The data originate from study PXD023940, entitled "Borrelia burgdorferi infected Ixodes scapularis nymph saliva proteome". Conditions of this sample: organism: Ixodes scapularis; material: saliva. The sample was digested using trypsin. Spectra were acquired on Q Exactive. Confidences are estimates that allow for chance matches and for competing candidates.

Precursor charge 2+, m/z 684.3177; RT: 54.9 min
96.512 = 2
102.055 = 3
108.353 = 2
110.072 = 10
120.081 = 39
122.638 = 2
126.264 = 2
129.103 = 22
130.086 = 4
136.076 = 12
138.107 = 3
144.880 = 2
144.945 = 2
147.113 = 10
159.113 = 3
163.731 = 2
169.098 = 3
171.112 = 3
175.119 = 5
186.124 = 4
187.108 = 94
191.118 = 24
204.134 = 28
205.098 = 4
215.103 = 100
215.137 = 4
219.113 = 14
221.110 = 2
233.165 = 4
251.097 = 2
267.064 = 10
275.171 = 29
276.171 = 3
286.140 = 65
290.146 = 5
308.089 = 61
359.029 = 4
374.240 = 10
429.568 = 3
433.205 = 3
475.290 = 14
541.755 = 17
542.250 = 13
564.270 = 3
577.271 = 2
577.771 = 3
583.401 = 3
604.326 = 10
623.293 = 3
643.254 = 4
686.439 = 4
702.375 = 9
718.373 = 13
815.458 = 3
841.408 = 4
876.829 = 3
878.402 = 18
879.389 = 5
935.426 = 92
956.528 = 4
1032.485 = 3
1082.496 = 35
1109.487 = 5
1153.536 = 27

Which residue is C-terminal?
K, that is, lysine.

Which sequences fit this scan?
DVAFGC(cam)NETVAGK, probability 0.99

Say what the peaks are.
102.055  imm E
120.081  imm F
129.103  y(1)-H2O
130.086  y(1)-NH3
147.113  y(1)
171.112  int(VA)
186.124  y(2)-H2O
187.108  a(2)
191.118  int(AF-CO)
204.134  y(2)
205.098  int(FG)
215.103  b(2)
219.113  int(AF)
275.171  y(3)
286.140  b(3)
374.240  y(4)
433.205  b(4)
475.290  y(5)
541.755  y(10) 2+
577.271  y(11) 2+
577.771  y(11) 2+ M+1
604.326  y(6)
718.373  y(7)
878.402  y(8)
935.426  y(9)
1082.496  y(10)
1153.536  y(11)